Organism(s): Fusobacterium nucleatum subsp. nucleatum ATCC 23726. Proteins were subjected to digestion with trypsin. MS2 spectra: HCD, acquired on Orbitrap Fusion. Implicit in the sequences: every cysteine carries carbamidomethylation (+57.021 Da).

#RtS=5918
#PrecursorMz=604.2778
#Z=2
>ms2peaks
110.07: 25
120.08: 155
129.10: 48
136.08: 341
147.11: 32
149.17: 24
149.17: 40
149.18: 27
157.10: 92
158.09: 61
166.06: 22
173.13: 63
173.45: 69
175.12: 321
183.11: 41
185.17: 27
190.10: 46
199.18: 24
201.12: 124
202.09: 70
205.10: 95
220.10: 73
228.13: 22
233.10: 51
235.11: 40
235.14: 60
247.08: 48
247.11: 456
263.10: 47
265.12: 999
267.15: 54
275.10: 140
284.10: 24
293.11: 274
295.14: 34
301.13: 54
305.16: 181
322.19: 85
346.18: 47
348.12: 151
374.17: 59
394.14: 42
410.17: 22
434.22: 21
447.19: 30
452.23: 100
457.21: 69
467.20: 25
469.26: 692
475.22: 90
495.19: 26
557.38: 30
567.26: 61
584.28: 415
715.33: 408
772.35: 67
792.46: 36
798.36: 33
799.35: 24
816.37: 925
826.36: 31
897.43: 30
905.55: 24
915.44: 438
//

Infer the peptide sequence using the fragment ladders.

For the precursor at m/z 604.2778 in charge state 2+, the neutral mass is 1206.541 Da.

y-ion series, C-terminus onward, starting at 19.018 (water plus a proton):
y1 175.12: +156.10 = R
y2 322.19: +147.07 = F
y3 469.26: +147.07 = F
y4 584.28: +115.02 = D
y5 715.33: +131.05 = M
y6 816.37: +101.04 = T
y7 915.44: +99.07 = V
Last y ion to whole peptide (MH+): 292.11 = a mass that would fit E + Y

These steps get as far as <292.11>VTMDFFR, leaving the gaps open.

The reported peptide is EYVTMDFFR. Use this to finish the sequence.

292.11 = EY (calculated 292.106)
Calculated mass 1206.538 Da; observed 1206.541 Da.

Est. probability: 99%
Assigned peaks: 120.08: imm. F, 136.08: imm. Y, 158.09: y1-NH3, 173.13: internal-VT-CO, 175.12: y1, 183.11: internal-VT-H2O, 201.12: internal-VT, 205.10: internal-TM-CO, 233.10: internal-TM, 235.11: internal-DF-CO, 247.08: internal-MD, 263.10: internal-DF, 265.12: a2, 267.15: internal-FF-CO, 275.10: b2-H2O, 293.11: b2, 295.14: internal-FF, 305.16: y2-NH3, 322.19: y2, 348.12: internal-TMD, 374.17: b3-H2O, 394.14: internal-MDF, 410.17: internal-DFF, 447.19: internal-VTMD, 452.23: y3-NH3, 469.26: y3, 475.22: b4-H2O, 495.19: internal-TMDF, 567.26: y4-NH3, 584.28: y4, 715.33: y5, 798.36: y6-H2O, 799.35: y6-NH3, 816.37: y6, 897.43: y7-H2O, 915.44: y7